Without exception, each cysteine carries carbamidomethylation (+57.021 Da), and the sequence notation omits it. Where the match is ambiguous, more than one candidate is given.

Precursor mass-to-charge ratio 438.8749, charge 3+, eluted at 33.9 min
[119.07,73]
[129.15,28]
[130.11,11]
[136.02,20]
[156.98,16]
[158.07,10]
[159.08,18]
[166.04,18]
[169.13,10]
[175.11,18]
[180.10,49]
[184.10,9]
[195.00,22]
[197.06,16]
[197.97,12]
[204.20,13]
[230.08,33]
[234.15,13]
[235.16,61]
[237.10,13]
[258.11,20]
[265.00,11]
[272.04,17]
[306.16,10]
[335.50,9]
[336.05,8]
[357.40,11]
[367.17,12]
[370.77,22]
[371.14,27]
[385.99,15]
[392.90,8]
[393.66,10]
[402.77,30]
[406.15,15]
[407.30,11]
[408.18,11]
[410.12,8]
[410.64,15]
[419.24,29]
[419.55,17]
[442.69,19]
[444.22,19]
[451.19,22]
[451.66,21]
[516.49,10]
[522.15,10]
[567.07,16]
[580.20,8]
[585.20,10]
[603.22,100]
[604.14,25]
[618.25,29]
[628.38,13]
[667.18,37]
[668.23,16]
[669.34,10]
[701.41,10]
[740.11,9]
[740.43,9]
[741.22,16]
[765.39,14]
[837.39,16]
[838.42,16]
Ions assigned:
y1 +R 175.11
y3 +Q[Deamidated]M[Oxidation] 451.19
y4 +E 580.20
y5 +S 667.18
y6(2+) +H 402.77
y7(2+) +P 451.66
b2 +TQ 230.08
y5 13C 668.23
ID: TQLAPHSEQ[Deamidated]M[Oxidation]R, favoured

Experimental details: Species: Mus musculus. Proteins were cut into peptides with trypsin. Fragments were measured at unit resolution, so match them within 0.5 m/z.